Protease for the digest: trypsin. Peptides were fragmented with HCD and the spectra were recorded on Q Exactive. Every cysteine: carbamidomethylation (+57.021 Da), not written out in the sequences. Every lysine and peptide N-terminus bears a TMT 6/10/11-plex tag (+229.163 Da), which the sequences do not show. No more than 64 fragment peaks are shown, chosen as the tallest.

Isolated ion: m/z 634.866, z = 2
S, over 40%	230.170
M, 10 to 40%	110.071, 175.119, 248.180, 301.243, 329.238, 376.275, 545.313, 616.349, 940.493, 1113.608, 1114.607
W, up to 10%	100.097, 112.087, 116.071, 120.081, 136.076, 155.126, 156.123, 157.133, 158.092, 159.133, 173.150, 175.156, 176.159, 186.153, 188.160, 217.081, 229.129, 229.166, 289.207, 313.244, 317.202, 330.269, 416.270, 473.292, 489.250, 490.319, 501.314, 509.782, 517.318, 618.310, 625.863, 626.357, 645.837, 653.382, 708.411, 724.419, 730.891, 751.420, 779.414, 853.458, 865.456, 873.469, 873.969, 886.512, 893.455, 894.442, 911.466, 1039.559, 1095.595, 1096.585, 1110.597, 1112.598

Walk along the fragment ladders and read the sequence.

The neutral mass calculated from the precursor m/z 634.866 and charge 2+ is 1267.717 Da.

Beginning at water plus a proton (19.018), read the y ions from the C-terminus:
y1 376.275: +357.257 = K(+229.16)
y2 490.319: +114.044 = N
y3 653.382: +163.063 = Y
y4 724.419: +71.037 = A
y5 853.458: +129.039 = E
y6 940.493: +87.035 = S
From the last y ion up to MH+: 328.23 = V with the terminal +229.16

b ions: N-terminus first, starting mass one proton (1.007):
b1 329.238: +328.231 = V with the terminal +229.16
b2 416.270: +87.032 = S
b3 545.313: +129.043 = E
b4 616.349: +71.036 = A
b5 779.414: +163.065 = Y
b6 893.455: +114.041 = N
What remains between the final b ion and the whole peptide (MH+, less water)? 357.26 = K(+229.16)

Sequence matched: VSEAYNK (theoretical mass 1267.718 Da).

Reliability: 0.99
Interpreted peaks: 136.08 Imm-Y; 230.17 intact tag; 301.24 a1; 329.24 b1; 376.28 y1; 416.27 b2; 473.29 y2-NH3; 490.32 y2; 517.32 a3; 545.31 b3; 616.35 b4; 625.86 precursor-H2O++; 626.36 precursor-NH3++; 653.38 y3; 724.42 y4; 751.42 a5; 779.41 b5; 853.46 y5; 865.46 a6; 893.46 b6; 940.49 y6